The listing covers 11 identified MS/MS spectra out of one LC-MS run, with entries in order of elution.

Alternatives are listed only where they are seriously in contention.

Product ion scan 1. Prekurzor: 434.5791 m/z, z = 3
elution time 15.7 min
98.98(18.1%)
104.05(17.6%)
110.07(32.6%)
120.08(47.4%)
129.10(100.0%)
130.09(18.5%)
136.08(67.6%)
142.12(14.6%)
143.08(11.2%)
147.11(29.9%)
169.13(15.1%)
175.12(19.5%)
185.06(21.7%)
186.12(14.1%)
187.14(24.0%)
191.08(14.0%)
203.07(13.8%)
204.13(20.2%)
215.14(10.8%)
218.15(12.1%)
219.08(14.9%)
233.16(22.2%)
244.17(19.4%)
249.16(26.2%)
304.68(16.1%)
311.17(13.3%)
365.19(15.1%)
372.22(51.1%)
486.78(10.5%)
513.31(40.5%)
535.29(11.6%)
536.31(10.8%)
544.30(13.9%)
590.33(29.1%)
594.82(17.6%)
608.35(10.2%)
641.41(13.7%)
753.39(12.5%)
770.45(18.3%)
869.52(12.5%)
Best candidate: ITSMVEKPIQR - confident, 99%
Calculated mass: 1300.7173 Da
Mass error: -1.4 ppm
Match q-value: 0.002
Peak labels:
98.98(18.1%) (?)
104.05(17.6%) (imm(M))
110.07(32.6%) (?)
120.08(47.4%) (?)
129.10(100.0%) (?)
130.09(18.5%) (?)
136.08(67.6%) (?)
142.12(14.6%) (?)
143.08(11.2%) (?)
147.11(29.9%) (?)
169.13(15.1%) (?)
175.12(19.5%) (y1)
185.06(21.7%) (?)
186.12(14.1%) (?)
187.14(24.0%) (a2)
191.08(14.0%) (?)
203.07(13.8%) (?)
204.13(20.2%) (?)
215.14(10.8%) (b2)
218.15(12.1%) (?)
219.08(14.9%) (?)
233.16(22.2%) (?)
244.17(19.4%) (?)
249.16(26.2%) (?)
304.68(16.1%) (?)
311.17(13.3%) (?)
365.19(15.1%) (?)
372.22(51.1%) (?)
486.78(10.5%) (?)
513.31(40.5%) (y4)
535.29(11.6%) (y9-H2O++)
536.31(10.8%) (?)
544.30(13.9%) (y9++)
590.33(29.1%) (?)
594.82(17.6%) (y10++)
608.35(10.2%) (?)
641.41(13.7%) (y5)
753.39(12.5%) (?)
770.45(18.3%) (y6)
869.52(12.5%) (y7)

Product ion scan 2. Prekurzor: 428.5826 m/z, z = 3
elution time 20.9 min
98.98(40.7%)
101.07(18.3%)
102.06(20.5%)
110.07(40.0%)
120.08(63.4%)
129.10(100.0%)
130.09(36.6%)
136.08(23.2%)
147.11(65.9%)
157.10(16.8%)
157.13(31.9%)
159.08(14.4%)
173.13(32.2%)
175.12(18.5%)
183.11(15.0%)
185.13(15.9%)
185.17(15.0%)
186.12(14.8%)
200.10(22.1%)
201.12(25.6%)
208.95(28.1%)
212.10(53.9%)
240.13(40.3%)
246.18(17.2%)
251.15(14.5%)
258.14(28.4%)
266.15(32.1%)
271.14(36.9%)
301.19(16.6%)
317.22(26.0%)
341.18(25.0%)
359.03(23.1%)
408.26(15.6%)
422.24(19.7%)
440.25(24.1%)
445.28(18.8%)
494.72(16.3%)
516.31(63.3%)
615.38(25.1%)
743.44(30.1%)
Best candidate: VGTVTPNVAQAVK - confident, 99%
Calculated mass: 1282.7245 Da
Mass error: +1.1 ppm
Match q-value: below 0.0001
Peak labels:
98.98(40.7%) (?)
101.07(18.3%) (imm(Q))
102.06(20.5%) (?)
110.07(40.0%) (?)
120.08(63.4%) (?)
129.10(100.0%) (a2)
130.09(36.6%) (y1-NH3)
136.08(23.2%) (?)
147.11(65.9%) (y1)
157.10(16.8%) (b2)
157.13(31.9%) (?)
159.08(14.4%) (?)
173.13(32.2%) (?)
175.12(18.5%) (?)
183.11(15.0%) (?)
185.13(15.9%) (?)
185.17(15.0%) (?)
186.12(14.8%) (?)
200.10(22.1%) (?)
201.12(25.6%) (?)
208.95(28.1%) (?)
212.10(53.9%) (?)
240.13(40.3%) (b3-H2O)
246.18(17.2%) (y2)
251.15(14.5%) (?)
258.14(28.4%) (b3)
266.15(32.1%) (?)
271.14(36.9%) (internal AQA)
301.19(16.6%) (?)
317.22(26.0%) (y3)
341.18(25.0%) (?)
359.03(23.1%) (?)
408.26(15.6%) (?)
422.24(19.7%) (?)
440.25(24.1%) (b5-H2O)
445.28(18.8%) (y4)
494.72(16.3%) (?)
516.31(63.3%) (y5)
615.38(25.1%) (y6)
743.44(30.1%) (?)

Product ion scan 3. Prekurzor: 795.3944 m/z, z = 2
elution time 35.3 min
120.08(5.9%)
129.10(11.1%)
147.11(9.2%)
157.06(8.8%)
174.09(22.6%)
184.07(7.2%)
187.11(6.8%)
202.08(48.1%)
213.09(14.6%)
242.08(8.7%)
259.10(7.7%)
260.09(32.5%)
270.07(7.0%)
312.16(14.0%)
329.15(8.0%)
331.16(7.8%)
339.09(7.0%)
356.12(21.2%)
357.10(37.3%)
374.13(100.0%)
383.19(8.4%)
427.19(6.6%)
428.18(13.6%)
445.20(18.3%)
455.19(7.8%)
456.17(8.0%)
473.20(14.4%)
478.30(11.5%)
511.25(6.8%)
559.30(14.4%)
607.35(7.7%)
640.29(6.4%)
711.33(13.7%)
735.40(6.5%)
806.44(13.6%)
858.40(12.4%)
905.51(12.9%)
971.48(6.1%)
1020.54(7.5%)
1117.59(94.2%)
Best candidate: NSGDVPDVAQEAFIK - confident, 99%
Calculated mass: 1588.7733 Da
Mass error: +0.6 ppm
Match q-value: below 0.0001
Peak labels:
120.08(5.9%) (imm(F))
129.10(11.1%) (y1-H2O)
147.11(9.2%) (y1)
157.06(8.8%) (?)
174.09(22.6%) (a2)
184.07(7.2%) (b2-H2O)
187.11(6.8%) (?)
202.08(48.1%) (b2)
213.09(14.6%) (internal PD)
242.08(8.7%) (b3-NH3)
259.10(7.7%) (b3)
260.09(32.5%) (internal SGD)
270.07(7.0%) (?)
312.16(14.0%) (internal DVP)
329.15(8.0%) (internal AQE)
331.16(7.8%) (?)
339.09(7.0%) (?)
356.12(21.2%) (b4-H2O)
357.10(37.3%) (b4-NH3)
374.13(100.0%) (b4)
383.19(8.4%) (internal PDVA)
427.19(6.6%) (?)
428.18(13.6%) (?)
445.20(18.3%) (a5)
455.19(7.8%) (b5-H2O)
456.17(8.0%) (b5-NH3)
473.20(14.4%) (b5)
478.30(11.5%) (y4)
511.25(6.8%) (internal PDVAQ)
559.30(14.4%) (y10++)
607.35(7.7%) (y5)
640.29(6.4%) (internal PDVAQE)
711.33(13.7%) (?)
735.40(6.5%) (y6)
806.44(13.6%) (y7)
858.40(12.4%) (?)
905.51(12.9%) (y8)
971.48(6.1%) (?)
1020.54(7.5%) (y9)
1117.59(94.2%) (y10)

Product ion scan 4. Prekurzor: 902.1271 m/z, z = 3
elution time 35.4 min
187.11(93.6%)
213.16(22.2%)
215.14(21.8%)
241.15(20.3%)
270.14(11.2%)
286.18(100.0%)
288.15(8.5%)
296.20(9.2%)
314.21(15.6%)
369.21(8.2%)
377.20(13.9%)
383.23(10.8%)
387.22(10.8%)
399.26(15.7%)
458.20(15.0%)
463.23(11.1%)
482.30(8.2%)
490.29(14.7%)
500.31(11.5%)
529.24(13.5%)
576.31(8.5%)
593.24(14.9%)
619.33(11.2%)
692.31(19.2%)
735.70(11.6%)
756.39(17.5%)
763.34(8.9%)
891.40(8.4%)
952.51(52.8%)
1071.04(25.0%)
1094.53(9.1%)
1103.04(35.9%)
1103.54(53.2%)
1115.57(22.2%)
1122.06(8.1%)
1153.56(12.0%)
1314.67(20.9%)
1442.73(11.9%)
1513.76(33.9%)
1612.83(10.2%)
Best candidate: SVVITPGYGM(ox)AVAQAQYPVHEITEK - confident, 99%
Calculated mass: 2703.3578 Da
Mass error: +0.6 ppm
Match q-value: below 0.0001
Peak labels:
187.11(93.6%) (b2)
213.16(22.2%) (internal VI)
215.14(21.8%) (internal IT)
241.15(20.3%) (?)
270.14(11.2%) (?)
286.18(100.0%) (b3)
288.15(8.5%) (?)
296.20(9.2%) (internal VIT-H2O)
314.21(15.6%) (internal VIT)
369.21(8.2%) (internal ITPG)
377.20(13.9%) (y3)
383.23(10.8%) (?)
387.22(10.8%) (?)
399.26(15.7%) (b4)
458.20(15.0%) (?)
463.23(11.1%) (internal PVHE)
482.30(8.2%) (b5-H2O)
490.29(14.7%) (y4)
500.31(11.5%) (b5)
529.24(13.5%) (?)
576.31(8.5%) (internal PVHEI)
593.24(14.9%) (internal PGYGM(ox)A)
619.33(11.2%) (y5)
692.31(19.2%) (?)
735.70(11.6%) (?)
756.39(17.5%) (y6)
763.34(8.9%) (?)
891.40(8.4%) (?)
952.51(52.8%) (y8)
1071.04(25.0%) (y20-CH4SO++)
1094.53(9.1%) (y20-NH3++)
1103.04(35.9%) (y20++)
1103.54(53.2%) (y20++ M+1)
1115.57(22.2%) (y9)
1122.06(8.1%) (?)
1153.56(12.0%) (y21++)
1314.67(20.9%) (y11)
1442.73(11.9%) (y12)
1513.76(33.9%) (y13)
1612.83(10.2%) (y14)

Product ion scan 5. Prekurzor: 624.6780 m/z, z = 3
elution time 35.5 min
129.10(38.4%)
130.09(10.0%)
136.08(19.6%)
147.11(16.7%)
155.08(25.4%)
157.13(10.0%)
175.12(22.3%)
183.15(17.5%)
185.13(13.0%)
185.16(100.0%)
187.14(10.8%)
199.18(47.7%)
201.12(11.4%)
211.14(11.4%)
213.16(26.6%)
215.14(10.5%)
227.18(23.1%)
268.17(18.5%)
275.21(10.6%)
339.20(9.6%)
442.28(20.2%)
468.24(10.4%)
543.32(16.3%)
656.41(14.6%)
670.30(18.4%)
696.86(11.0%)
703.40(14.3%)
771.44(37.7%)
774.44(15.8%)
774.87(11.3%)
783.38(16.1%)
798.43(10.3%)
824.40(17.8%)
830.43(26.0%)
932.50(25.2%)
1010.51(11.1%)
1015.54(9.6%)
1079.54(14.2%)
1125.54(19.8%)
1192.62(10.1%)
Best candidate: LVGPLAEIM(ox)GTAGEELKK - confident, 99%
Calculated mass: 1871.0074 Da
Mass error: +2.5 ppm
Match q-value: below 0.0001
Peak labels:
129.10(38.4%) (y1-H2O)
130.09(10.0%) (y1-NH3)
136.08(19.6%) (?)
147.11(16.7%) (y1)
155.08(25.4%) (?)
157.13(10.0%) (?)
175.12(22.3%) (?)
183.15(17.5%) (?)
185.13(13.0%) (?)
185.16(100.0%) (a2)
187.14(10.8%) (?)
199.18(47.7%) (?)
201.12(11.4%) (?)
211.14(11.4%) (?)
213.16(26.6%) (b2)
215.14(10.5%) (?)
227.18(23.1%) (?)
268.17(18.5%) (internal GPL)
275.21(10.6%) (y2)
339.20(9.6%) (internal GPLA)
442.28(20.2%) (?)
468.24(10.4%) (?)
543.32(16.3%) (?)
656.41(14.6%) (?)
670.30(18.4%) (?)
696.86(11.0%) (y13++)
703.40(14.3%) (y6)
771.44(37.7%) (?)
774.44(15.8%) (y7)
774.87(11.3%) (?)
783.38(16.1%) (?)
798.43(10.3%) (y16-CH4SO++)
824.40(17.8%) (?)
830.43(26.0%) (y16++)
932.50(25.2%) (y9)
1010.51(11.1%) (?)
1015.54(9.6%) (y10-CH4SO)
1079.54(14.2%) (y10)
1125.54(19.8%) (?)
1192.62(10.1%) (y11)
Probably co-isolated: LLVANTHDNILC(cam)FSTR, 3+, precursor 625.32. Ions: y1 175.12, b2 227.18, y5 670.30, y6 783.38, y8 1010.51, y9 1125.54

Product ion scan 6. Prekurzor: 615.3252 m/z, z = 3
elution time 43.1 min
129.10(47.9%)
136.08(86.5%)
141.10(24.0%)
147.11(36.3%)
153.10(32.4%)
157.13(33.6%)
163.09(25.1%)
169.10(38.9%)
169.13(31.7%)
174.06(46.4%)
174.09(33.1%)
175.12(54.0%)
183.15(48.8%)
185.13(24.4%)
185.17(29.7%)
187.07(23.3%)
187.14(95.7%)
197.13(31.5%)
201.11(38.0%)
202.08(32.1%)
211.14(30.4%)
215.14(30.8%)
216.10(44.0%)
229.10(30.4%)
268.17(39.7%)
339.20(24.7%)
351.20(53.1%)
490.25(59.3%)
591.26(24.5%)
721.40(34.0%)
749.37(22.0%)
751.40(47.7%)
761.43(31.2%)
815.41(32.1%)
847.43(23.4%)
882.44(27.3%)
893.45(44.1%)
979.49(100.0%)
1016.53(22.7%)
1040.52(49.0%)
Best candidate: NSPVPIGTVPMYQALEK - probable, 90%
Calculated mass: 1842.9550 Da
Mass error: -0.7 ppm
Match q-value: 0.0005
Peak labels:
129.10(47.9%) (y1-H2O)
136.08(86.5%) (imm(Y))
141.10(24.0%) (?)
147.11(36.3%) (y1)
153.10(32.4%) (?)
157.13(33.6%) (?)
163.09(25.1%) (?)
169.10(38.9%) (?)
169.13(31.7%) (?)
174.06(46.4%) (?)
174.09(33.1%) (a2)
175.12(54.0%) (?)
183.15(48.8%) (?)
185.13(24.4%) (?)
185.17(29.7%) (?)
187.07(23.3%) (?)
187.14(95.7%) (?)
197.13(31.5%) (?)
201.11(38.0%) (?)
202.08(32.1%) (b2)
211.14(30.4%) (?)
215.14(30.8%) (?)
216.10(44.0%) (?)
229.10(30.4%) (?)
268.17(39.7%) (internal PIG)
339.20(24.7%) (?)
351.20(53.1%) (?)
490.25(59.3%) (y8++)
591.26(24.5%) (internal PMYQA)
721.40(34.0%) (?)
749.37(22.0%) (?)
751.40(47.7%) (y6)
761.43(31.2%) (?)
815.41(32.1%) (?)
847.43(23.4%) (?)
882.44(27.3%) (y7)
893.45(44.1%) (?)
979.49(100.0%) (y8)
1016.53(22.7%) (?)
1040.52(49.0%) (?)

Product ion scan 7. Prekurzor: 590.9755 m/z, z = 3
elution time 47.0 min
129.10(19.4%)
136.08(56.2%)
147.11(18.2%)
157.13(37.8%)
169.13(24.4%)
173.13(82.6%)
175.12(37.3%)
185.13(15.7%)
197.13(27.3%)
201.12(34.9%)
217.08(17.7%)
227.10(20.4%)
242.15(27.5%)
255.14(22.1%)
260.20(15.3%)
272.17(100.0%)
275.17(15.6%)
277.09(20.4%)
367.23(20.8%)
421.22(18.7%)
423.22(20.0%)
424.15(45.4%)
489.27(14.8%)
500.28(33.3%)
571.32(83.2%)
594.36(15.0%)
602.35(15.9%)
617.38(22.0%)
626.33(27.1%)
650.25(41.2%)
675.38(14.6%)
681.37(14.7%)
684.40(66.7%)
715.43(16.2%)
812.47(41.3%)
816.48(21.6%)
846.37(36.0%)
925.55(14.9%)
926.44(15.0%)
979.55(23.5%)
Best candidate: M(ox)EFPEPVIQIAVEPR - confident, 99%
Calculated mass: 1769.9022 Da
Mass error: +1.4 ppm
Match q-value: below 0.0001
Peak labels:
129.10(19.4%) (?)
136.08(56.2%) (?)
147.11(18.2%) (?)
157.13(37.8%) (internal IA-CO)
169.13(24.4%) (internal PV-CO)
173.13(82.6%) (?)
175.12(37.3%) (y1)
185.13(15.7%) (internal IA)
197.13(27.3%) (internal PV)
201.12(34.9%) (?)
217.08(17.7%) (?)
227.10(20.4%) (internal PE)
242.15(27.5%) (internal IQ)
255.14(22.1%) (y2-NH3)
260.20(15.3%) (?)
272.17(100.0%) (y2)
275.17(15.6%) (?)
277.09(20.4%) (b2)
367.23(20.8%) (?)
421.22(18.7%) (?)
423.22(20.0%) (internal PEPV)
424.15(45.4%) (b3)
489.27(14.8%) (?)
500.28(33.3%) (y4)
571.32(83.2%) (y5)
594.36(15.0%) (?)
602.35(15.9%) (?)
617.38(22.0%) (?)
626.33(27.1%) (?)
650.25(41.2%) (b5)
675.38(14.6%) (?)
681.37(14.7%) (?)
684.40(66.7%) (y6)
715.43(16.2%) (?)
812.47(41.3%) (y7)
816.48(21.6%) (?)
846.37(36.0%) (b7)
925.55(14.9%) (y8)
926.44(15.0%) (?)
979.55(23.5%) (?)
Probably co-isolated: SLYTLINDLK, 2+, precursor 590.34. Ions: y1 147.11, b2 201.12, y2 260.20, y4 489.27, y5 602.35, y6 715.43, y7 816.48, y8 979.55

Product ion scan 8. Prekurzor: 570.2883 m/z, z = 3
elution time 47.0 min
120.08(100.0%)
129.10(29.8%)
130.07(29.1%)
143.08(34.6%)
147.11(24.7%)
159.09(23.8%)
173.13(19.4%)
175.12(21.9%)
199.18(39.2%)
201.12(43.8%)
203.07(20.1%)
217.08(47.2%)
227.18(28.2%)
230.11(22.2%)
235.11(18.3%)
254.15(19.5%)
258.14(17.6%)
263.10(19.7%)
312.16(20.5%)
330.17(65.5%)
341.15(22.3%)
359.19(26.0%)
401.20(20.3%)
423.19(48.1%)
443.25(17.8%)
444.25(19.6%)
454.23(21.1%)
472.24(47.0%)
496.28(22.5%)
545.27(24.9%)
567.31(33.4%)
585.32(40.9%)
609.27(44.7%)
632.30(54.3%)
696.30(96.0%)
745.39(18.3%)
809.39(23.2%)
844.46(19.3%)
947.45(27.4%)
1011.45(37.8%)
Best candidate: AASELLISDLSWM(ox)EK - confident, 99%
Calculated mass: 1707.8389 Da
Mass error: +2.4 ppm
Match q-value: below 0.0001
Peak labels:
120.08(100.0%) (?)
129.10(29.8%) (y1-H2O)
130.07(29.1%) (?)
143.08(34.6%) (b2)
147.11(24.7%) (y1)
159.09(23.8%) (imm(W))
173.13(19.4%) (internal IS-CO)
175.12(21.9%) (?)
199.18(39.2%) (internal LL-CO)
201.12(43.8%) (internal IS)
203.07(20.1%) (internal SD)
217.08(47.2%) (internal SE)
227.18(28.2%) (internal LL)
230.11(22.2%) (b3)
235.11(18.3%) (?)
254.15(19.5%) (?)
258.14(17.6%) (y2-H2O)
263.10(19.7%) (?)
312.16(20.5%) (internal SEL-H2O)
330.17(65.5%) (internal SEL)
341.15(22.3%) (b4-H2O)
359.19(26.0%) (y3-CH4SO)
401.20(20.3%) (internal ASEL)
423.19(48.1%) (y3)
443.25(17.8%) (internal SELL)
444.25(19.6%) (a5)
454.23(21.1%) (b5-H2O)
472.24(47.0%) (b5)
496.28(22.5%) (?)
545.27(24.9%) (y4-CH4SO)
567.31(33.4%) (b6-H2O)
585.32(40.9%) (b6)
609.27(44.7%) (y4)
632.30(54.3%) (y5-CH4SO)
696.30(96.0%) (y5)
745.39(18.3%) (y6-CH4SO)
809.39(23.2%) (y6)
844.46(19.3%) (?)
947.45(27.4%) (y8-CH4SO)
1011.45(37.8%) (y8)

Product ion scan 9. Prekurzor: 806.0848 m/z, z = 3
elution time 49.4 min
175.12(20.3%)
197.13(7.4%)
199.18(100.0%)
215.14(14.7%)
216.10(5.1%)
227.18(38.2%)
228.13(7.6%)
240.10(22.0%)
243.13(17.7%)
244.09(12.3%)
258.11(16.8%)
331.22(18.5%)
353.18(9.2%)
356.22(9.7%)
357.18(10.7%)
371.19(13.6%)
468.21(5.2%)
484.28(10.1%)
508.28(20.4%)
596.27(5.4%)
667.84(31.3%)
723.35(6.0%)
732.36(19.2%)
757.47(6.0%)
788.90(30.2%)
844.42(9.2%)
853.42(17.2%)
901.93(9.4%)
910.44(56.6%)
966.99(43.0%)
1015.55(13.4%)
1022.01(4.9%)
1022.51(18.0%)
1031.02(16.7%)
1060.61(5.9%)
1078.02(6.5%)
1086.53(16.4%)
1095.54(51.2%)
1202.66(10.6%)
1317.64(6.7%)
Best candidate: LIEQLNELEGFDEEALLERR - confident, 99%
Calculated mass: 2415.2282 Da
Mass error: +1.8 ppm
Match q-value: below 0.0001
Peak labels:
175.12(20.3%) (y1)
197.13(7.4%) (?)
199.18(100.0%) (a2)
215.14(14.7%) (internal IE-CO)
216.10(5.1%) (internal NE-CO)
227.18(38.2%) (b2)
228.13(7.6%) (internal LN)
240.10(22.0%) (internal EQ-H2O)
243.13(17.7%) (internal IE)
244.09(12.3%) (internal NE)
258.11(16.8%) (internal EQ)
331.22(18.5%) (y2)
353.18(9.2%) (internal IEQ-H2O)
356.22(9.7%) (b3)
357.18(10.7%) (internal LNE)
371.19(13.6%) (internal IEQ)
468.21(5.2%) (?)
484.28(10.1%) (b4)
508.28(20.4%) (y8++)
596.27(5.4%) (?)
667.84(31.3%) (y11++)
723.35(6.0%) (y12-H2O++)
732.36(19.2%) (y12++)
757.47(6.0%) (y6)
788.90(30.2%) (y13++)
844.42(9.2%) (y14-H2O++)
853.42(17.2%) (y14++)
901.93(9.4%) (y15-NH3++)
910.44(56.6%) (y15++)
966.99(43.0%) (y16++)
1015.55(13.4%) (y8)
1022.01(4.9%) (y17-H2O++)
1022.51(18.0%) (y17-NH3++)
1031.02(16.7%) (y17++)
1060.61(5.9%) (?)
1078.02(6.5%) (?)
1086.53(16.4%) (y18-H2O++)
1095.54(51.2%) (y18++)
1202.66(10.6%) (?)
1317.64(6.7%) (y11-NH3)

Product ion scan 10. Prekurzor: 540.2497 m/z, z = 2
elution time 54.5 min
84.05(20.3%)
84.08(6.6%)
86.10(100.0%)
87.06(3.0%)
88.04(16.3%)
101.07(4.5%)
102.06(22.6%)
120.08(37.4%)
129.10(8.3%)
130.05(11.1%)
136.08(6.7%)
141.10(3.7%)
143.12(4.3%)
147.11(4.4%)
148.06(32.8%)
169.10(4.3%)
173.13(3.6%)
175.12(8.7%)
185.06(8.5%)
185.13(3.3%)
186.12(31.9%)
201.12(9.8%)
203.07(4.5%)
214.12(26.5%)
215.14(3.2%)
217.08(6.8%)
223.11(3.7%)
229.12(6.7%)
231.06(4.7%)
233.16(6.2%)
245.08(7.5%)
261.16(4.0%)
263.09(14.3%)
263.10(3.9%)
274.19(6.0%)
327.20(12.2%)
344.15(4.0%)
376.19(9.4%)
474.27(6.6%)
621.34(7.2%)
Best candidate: NVLFDLDDE - confident, 99%
Calculated mass: 1078.4819 Da
Mass error: +2.8 ppm
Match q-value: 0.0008
Peak labels:
84.05(20.3%) (imm(E-H2O))
84.08(6.6%) (?)
86.10(100.0%) (imm(L/I))
87.06(3.0%) (a1)
88.04(16.3%) (imm(D))
101.07(4.5%) (?)
102.06(22.6%) (imm(E))
120.08(37.4%) (imm(F))
129.10(8.3%) (?)
130.05(11.1%) (y1-H2O)
136.08(6.7%) (?)
141.10(3.7%) (?)
143.12(4.3%) (?)
147.11(4.4%) (?)
148.06(32.8%) (y1)
169.10(4.3%) (?)
173.13(3.6%) (?)
175.12(8.7%) (?)
185.06(8.5%) (?)
185.13(3.3%) (?)
186.12(31.9%) (a2)
201.12(9.8%) (internal DL-CO)
203.07(4.5%) (internal DD-CO)
214.12(26.5%) (b2)
215.14(3.2%) (?)
217.08(6.8%) (?)
223.11(3.7%) (?)
229.12(6.7%) (internal DL)
231.06(4.7%) (internal DD)
233.16(6.2%) (internal LF-CO)
245.08(7.5%) (y2-H2O)
261.16(4.0%) (internal LF)
263.09(14.3%) (y2)
263.10(3.9%) (internal FD)
274.19(6.0%) (?)
327.20(12.2%) (b3)
344.15(4.0%) (internal DLD)
376.19(9.4%) (internal LFD)
474.27(6.6%) (b4)
621.34(7.2%) (?)

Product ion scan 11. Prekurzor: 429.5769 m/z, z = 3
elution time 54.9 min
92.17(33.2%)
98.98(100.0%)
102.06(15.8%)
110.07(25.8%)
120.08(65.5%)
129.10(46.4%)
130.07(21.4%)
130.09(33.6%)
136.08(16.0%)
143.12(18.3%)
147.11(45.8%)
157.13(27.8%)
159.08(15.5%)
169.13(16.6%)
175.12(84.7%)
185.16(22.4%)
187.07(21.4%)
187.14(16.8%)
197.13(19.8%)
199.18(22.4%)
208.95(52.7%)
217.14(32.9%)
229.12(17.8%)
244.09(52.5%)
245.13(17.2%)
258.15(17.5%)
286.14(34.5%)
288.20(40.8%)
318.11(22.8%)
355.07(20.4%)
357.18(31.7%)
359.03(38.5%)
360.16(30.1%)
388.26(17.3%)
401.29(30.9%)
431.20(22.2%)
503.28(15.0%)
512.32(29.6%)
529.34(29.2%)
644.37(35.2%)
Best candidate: IMDAVIDQLLR - confident, 99%
Calculated mass: 1285.7064 Da
Mass error: +1.9 ppm
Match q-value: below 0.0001
Peak labels:
92.17(33.2%) (?)
98.98(100.0%) (?)
102.06(15.8%) (?)
110.07(25.8%) (?)
120.08(65.5%) (?)
129.10(46.4%) (?)
130.07(21.4%) (?)
130.09(33.6%) (?)
136.08(16.0%) (?)
143.12(18.3%) (?)
147.11(45.8%) (?)
157.13(27.8%) (?)
159.08(15.5%) (?)
169.13(16.6%) (?)
175.12(84.7%) (y1)
185.16(22.4%) (?)
187.07(21.4%) (?)
187.14(16.8%) (?)
197.13(19.8%) (?)
199.18(22.4%) (?)
208.95(52.7%) (?)
217.14(32.9%) (a2)
229.12(17.8%) (?)
244.09(52.5%) (?)
245.13(17.2%) (b2)
258.15(17.5%) (?)
286.14(34.5%) (internal DAV)
288.20(40.8%) (y2)
318.11(22.8%) (internal MDA)
355.07(20.4%) (?)
357.18(31.7%) (internal IDQ)
359.03(38.5%) (?)
360.16(30.1%) (b3)
388.26(17.3%) (?)
401.29(30.9%) (y3)
431.20(22.2%) (b4)
503.28(15.0%) (?)
512.32(29.6%) (y4-NH3)
529.34(29.2%) (y4)
644.37(35.2%) (y5)

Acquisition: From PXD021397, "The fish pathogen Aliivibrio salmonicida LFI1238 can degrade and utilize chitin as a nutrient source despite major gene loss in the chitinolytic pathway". In terms of species, the sample is from Aliivibrio salmonicida LFI1238. The sample: strain: LFI1238; medium: minimal medium with 1% beta-chitin as sole carbon source; time: mid-exponential phase. The peptides come from proteins digested with trypsin. The spectra come from Q Exactive, and fragmentation was by HCD.